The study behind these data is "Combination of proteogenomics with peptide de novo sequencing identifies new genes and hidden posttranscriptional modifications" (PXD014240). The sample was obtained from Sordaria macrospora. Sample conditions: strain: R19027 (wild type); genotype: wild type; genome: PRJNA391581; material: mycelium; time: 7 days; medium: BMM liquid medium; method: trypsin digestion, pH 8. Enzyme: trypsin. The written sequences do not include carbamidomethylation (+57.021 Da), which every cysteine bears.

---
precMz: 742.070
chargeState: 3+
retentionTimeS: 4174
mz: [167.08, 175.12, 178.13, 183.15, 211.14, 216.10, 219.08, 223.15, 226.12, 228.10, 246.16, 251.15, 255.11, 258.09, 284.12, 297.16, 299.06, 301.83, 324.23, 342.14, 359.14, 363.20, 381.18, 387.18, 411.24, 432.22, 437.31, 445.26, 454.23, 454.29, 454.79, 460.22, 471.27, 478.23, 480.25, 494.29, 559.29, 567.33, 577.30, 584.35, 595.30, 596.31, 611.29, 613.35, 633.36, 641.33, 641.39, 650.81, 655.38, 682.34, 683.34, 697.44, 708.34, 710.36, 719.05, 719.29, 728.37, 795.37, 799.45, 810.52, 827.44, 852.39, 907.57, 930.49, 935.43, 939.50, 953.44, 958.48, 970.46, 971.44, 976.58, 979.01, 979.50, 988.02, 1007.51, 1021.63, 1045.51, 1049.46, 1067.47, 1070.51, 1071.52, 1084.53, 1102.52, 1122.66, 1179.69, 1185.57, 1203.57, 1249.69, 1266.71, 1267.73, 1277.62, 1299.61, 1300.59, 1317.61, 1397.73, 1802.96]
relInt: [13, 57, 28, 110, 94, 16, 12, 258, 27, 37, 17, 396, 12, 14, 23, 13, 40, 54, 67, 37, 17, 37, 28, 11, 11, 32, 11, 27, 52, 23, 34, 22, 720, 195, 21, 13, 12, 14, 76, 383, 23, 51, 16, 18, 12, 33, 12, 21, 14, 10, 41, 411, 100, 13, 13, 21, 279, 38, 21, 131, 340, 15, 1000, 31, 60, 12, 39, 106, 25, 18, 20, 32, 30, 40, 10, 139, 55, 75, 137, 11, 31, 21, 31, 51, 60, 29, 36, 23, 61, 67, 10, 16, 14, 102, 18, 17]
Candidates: {"HLPPPADVMSGTNPLLLPQAR": "99%"}
Molecular formula: C99H162N28O28S
Calculated mass: 2223.1834 Da
Backbone bonds with an ion: 16 of 20
Protein match: HECT-type E3 ubiquitin transferase (SMACR_06263, A0A8S8ZDN5)
Observed mass: 2223.188 Da
Order taken from the database: H1-L2, P5-A6, P18-Q19
Labelled peaks:
ion	m/z
y8	907.57
y4	471.27
y6	697.44
b2	251.15
y5	584.35
b8	827.44
b7	728.37
a2	223.15
int. PPPAD	478.23
y9	1021.63
y7	810.52
int. LP-CO	183.15
b9	958.48
b13	1317.61
int. LP	211.14
int. PPPADV	577.30
int. PLL	324.23
y12 M+1	1267.73
y12	1266.71
y11	1179.69
y1	175.12
b10	1045.51
y10	1122.66
int. PPPA	363.20
b12	1203.57
y19-NH3^2	979.01
b11	1102.52
y18-NH3^2	930.49
b12-H2O	1185.57
int. PPAD	381.18
int. PQ	226.12
b4	445.26
y12-NH3	1249.69
int. PAD	284.12
y8^2	454.29
b11-H2O	1084.53
int. PPADV	480.25
b13-NH3^2	650.81
a8	799.45
b6	613.35
y2	246.16
int. TN	216.10
int. PPADVM	611.29
b13-H2O	1299.61
y5-NH3	567.33
b13-NH3	1300.59
int. PQA	297.16
b7-H2O	710.36
int. MS	219.08
int. PLLL	437.31